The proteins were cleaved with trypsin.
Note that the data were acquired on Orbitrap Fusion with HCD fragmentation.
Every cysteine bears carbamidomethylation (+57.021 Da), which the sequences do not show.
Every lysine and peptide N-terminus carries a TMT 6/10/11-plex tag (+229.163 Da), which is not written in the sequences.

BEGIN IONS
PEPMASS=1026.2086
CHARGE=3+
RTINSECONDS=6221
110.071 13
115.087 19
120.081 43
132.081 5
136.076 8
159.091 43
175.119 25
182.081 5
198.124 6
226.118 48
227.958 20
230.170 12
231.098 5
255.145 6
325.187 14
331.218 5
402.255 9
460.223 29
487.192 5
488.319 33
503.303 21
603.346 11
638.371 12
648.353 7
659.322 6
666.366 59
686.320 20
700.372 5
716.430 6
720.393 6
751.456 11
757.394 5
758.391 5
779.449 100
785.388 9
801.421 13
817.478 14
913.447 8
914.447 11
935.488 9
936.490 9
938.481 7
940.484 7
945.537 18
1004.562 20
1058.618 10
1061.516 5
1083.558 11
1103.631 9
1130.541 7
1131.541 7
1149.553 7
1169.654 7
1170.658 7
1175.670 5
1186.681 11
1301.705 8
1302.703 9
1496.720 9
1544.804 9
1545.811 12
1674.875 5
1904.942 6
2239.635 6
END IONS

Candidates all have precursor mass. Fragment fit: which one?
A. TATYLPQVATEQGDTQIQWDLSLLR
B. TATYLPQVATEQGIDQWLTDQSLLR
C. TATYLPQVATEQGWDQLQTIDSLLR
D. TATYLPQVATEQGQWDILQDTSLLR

TATYLPQVATEQGWDQLQTIDSLLR, labeled C. Matched b and y ions: 11 for A, 11 for B, 17 for C and 12 for D.

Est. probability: 99%
Annotated peaks:
ion	m/z
y(1) +R	175.119
y(4) +SLL	488.319
y(5) +D	603.346
y(6) +I	716.430
y(7) +T	817.478
y(8) +Q	945.537
y(9) +L	1058.618
y(10) +Q	1186.681
y(11) +D	1301.705
y(13) +GW	1544.804
b(1) +T	331.218
b(2) +A	402.255
b(3) +T	503.303
b(4) +Y	666.366
b(5) +L	779.449
b(7) +PQ	1004.562
b(8) +V	1103.631
y(10)-NH3	1169.654
b(4)-H2O	648.353
a(4)	638.371
a(5)	751.456
internal PQ-CO	198.124
internal PQ	226.118
internal TE	231.098
internal PQV	325.187
internal QGWD	487.192
Y immonium	136.076
W immonium	159.091
intact tag	230.170
y(10)-NH3 isotope	1170.658
y(11) isotope	1302.703
y(13) isotope	1545.811